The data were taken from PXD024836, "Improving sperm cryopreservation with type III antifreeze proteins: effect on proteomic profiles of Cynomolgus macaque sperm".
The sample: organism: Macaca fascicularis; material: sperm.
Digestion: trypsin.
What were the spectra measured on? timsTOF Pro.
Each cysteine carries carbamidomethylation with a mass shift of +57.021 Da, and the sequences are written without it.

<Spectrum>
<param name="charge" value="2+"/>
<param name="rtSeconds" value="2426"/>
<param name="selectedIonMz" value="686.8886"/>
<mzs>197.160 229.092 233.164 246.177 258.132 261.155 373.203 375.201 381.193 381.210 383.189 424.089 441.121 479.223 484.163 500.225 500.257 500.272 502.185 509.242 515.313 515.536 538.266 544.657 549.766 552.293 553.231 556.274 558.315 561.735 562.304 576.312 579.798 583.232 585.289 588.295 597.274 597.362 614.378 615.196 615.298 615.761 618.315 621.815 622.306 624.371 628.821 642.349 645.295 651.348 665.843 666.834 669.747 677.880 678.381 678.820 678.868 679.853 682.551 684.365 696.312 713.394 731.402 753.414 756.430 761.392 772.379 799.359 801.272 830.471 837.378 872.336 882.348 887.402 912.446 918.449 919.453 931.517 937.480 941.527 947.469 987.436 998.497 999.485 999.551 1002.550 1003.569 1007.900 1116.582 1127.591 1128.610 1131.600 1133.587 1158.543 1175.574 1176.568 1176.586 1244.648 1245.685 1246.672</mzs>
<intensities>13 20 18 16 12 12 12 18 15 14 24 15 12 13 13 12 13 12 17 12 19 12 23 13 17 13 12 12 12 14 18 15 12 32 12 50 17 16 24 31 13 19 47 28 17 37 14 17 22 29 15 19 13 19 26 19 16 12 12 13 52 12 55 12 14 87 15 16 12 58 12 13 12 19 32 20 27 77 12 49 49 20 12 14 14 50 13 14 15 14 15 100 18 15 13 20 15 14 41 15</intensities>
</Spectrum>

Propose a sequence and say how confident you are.
KLEATVIGEWVK - 0.99

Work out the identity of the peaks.
y2 at 246.177, y5 at 618.315, b6-H2O at 624.371, p-H2O 2+ at 677.880, p-NH3 2+ at 678.381, y6-H2O at 713.394, y6 at 731.402, y7 at 830.471, y8 at 931.517, b9 at 941.527, y9 at 1002.550, b10 at 1127.591, y10 at 1131.600

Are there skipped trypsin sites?
1 (after K1).